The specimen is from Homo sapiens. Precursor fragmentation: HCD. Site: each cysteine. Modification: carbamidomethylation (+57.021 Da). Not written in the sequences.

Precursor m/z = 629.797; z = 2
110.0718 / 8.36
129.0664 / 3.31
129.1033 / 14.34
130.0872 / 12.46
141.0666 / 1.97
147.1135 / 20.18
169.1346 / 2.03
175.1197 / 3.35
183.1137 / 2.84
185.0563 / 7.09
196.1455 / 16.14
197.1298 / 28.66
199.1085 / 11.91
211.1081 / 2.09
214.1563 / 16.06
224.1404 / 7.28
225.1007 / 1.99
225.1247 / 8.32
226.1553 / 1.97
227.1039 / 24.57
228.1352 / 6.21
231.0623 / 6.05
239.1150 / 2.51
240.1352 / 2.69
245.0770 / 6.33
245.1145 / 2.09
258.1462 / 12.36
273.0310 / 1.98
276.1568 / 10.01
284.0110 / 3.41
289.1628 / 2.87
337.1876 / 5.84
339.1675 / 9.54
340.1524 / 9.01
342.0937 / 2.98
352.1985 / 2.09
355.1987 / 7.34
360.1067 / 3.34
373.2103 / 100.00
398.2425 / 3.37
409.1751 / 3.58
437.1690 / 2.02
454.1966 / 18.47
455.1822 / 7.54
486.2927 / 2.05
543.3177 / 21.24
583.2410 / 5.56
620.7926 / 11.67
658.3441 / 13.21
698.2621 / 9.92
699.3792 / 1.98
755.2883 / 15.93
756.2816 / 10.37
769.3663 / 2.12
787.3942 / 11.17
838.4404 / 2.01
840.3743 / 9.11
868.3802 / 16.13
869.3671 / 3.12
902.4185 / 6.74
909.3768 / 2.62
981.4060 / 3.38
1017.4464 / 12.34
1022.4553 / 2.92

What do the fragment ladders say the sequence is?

The precursor appears at m/z 629.797 with charge 2+; its neutral mass is 1257.579 Da.

y ladder as read from the C-terminus, with water plus a proton (19.018) as the base:
y1 147.1135: +128.0957 = K
y2 276.1568: +129.0433 = E
y3 373.2103: +97.0535 = P
y4 486.2927: +113.0824 = L/I
y5 543.3177: +57.0250 = G
y6 658.3441: +115.0264 = D
y7 787.3942: +129.0501 = E
y8 902.4185: +115.0243 = D
y9 1017.4464: +115.0279 = D
MH+ - last y ion: 241.14 = a gap that could be L/I + Q

Together the steps give [241.14]DDEDGLPEK, with each open stretch written as its mass. Mass does not tell L from I, so L stands for either.

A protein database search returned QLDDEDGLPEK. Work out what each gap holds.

241.14 = QL (calculated 241.143)
Whole peptide: calculated 1257.572 Da, measured 1257.579.

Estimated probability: 0.99
Explained peaks: y1-H2O 129.10, y1-NH3 130.09, y1 147.11, internal PE-CO 199.11, a2 214.16, b2-H2O 224.14, b2-NH3 225.12, internal PE 227.10, internal DD 231.06, internal DE 245.08, y2-H2O 258.15, y2 276.16, b3-H2O 339.17, b3-NH3 340.15, internal DDE-H2O 342.09, y3-H2O 355.20, internal DDE 360.11, y3 373.21, b4-H2O 454.20, b4-NH3 455.18, y4 486.29, y5 543.32, b5-H2O 583.24, precursor-H2O++ 620.79, y6 658.34, b6-H2O 698.26, b7-H2O 755.29, b7-NH3 756.28, y7 787.39, b8-H2O 868.38, b8-NH3 869.37, y8 902.42, y9 1017.45